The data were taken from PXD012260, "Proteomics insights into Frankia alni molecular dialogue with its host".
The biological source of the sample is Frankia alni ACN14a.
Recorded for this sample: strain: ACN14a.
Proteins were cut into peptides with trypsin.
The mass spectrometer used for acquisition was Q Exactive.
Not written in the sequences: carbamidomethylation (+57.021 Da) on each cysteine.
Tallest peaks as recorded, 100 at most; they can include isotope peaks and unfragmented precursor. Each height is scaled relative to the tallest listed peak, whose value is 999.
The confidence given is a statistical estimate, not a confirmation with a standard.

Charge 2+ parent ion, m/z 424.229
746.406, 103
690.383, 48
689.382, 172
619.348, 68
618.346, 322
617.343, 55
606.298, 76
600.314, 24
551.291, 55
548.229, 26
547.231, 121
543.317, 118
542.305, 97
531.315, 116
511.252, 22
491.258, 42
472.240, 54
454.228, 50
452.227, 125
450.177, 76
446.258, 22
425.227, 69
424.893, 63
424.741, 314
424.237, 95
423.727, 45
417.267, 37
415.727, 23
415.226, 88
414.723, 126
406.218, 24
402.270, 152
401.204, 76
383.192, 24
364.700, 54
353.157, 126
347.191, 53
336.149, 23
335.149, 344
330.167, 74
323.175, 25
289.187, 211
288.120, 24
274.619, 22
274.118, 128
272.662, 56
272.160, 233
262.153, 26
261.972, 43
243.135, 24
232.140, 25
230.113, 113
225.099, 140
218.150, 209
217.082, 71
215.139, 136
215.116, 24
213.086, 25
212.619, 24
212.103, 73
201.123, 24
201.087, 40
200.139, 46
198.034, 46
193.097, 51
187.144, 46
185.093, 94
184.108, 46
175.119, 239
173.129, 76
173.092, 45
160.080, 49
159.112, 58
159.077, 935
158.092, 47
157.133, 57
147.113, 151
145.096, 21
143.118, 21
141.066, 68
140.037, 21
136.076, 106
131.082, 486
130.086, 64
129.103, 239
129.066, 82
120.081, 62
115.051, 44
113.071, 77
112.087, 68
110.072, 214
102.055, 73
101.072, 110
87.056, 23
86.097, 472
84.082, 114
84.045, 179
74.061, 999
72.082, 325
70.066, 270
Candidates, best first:
* TGASELAAK, confident, 99%
Modified residues: none | Molecular formula: C35H62N10O14 | Matched intensity: 56% | Cleavages seen: 8 of 8 | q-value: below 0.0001 | Neutral mass: 846.443 Da | Order not shown by the fragments: none
Peaks accounted for:
ion	m/z
a1	74.061
imm E-H2O	84.045
imm K-NH3	84.082
imm L/I	86.097
internal-GA-CO	101.072
imm E	102.055
internal-GA	129.066
y1-H2O	129.103
y1-NH3	130.086
a2	131.082
b2-H2O	141.066
y1	147.113
b2	159.077
b2 isotope	160.080
y2-H2O	200.139
y2-NH3	201.123
b3-H2O	212.103
internal-EL-CO	215.139
internal-SE	217.082
y2	218.150
b3	230.113
internal-EL	243.135
y3-NH3	272.160
internal-ASE	288.120
y3	289.187
internal-SEL	330.167
y8-H2O++	364.700
internal-ASEL	401.204
y4	402.270
y5	531.315
y6	618.346
y6 isotope	619.348
y7	689.382
y7 isotope	690.383
y8	746.406